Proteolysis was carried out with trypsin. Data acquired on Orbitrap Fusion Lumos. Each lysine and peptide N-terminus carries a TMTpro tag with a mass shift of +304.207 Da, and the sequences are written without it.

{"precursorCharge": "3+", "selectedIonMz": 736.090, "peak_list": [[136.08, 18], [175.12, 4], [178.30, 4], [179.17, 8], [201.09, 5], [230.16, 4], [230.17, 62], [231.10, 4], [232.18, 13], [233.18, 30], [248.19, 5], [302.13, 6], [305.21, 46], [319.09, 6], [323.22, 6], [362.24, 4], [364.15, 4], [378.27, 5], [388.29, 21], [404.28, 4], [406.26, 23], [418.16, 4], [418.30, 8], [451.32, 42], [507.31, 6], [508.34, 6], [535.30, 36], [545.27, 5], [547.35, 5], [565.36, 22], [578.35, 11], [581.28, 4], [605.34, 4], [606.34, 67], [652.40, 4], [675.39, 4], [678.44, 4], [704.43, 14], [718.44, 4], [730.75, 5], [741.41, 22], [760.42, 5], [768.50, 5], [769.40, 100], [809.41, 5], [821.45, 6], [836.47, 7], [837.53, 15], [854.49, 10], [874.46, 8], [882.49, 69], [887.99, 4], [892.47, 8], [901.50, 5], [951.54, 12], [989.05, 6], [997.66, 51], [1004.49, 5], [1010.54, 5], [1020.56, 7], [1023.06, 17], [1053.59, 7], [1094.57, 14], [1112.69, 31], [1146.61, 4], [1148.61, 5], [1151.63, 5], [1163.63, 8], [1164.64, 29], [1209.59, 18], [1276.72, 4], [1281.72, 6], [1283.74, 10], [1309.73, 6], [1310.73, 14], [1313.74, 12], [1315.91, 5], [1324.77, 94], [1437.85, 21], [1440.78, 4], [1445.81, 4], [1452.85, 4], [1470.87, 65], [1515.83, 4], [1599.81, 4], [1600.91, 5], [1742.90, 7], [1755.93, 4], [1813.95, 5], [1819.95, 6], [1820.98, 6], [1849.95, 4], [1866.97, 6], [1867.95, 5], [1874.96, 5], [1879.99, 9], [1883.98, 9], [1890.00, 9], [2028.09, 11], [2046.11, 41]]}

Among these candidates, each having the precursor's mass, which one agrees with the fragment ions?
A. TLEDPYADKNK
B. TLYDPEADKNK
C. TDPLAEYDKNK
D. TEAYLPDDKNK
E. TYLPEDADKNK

Result: D, TEAYLPDDKNK.

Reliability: confident, 99%
Fragment assignments: 136.08: imm. Y | 201.09: EA internal | 305.21: whole tag | 364.15: EAY internal | 378.27: a1 | 406.26: b1 | 451.32: y1 | 507.31: a2 | 535.30: b2 | 565.36: y2 | 578.35: a3 | 606.34: b3 | 741.41: a4 | 760.42: PDDK internal | 769.40: b4 | 821.45: b9^2+ | 836.47: y9^2+ | 854.49: a5 | 874.46: PDDKN internal | 882.49: b5 | 997.66: y3 | 1094.57: b7 | 1112.69: y4 | 1209.59: b8 | 1324.77: y6 | 1437.85: y7 | 1600.91: y8 | 1755.93: b10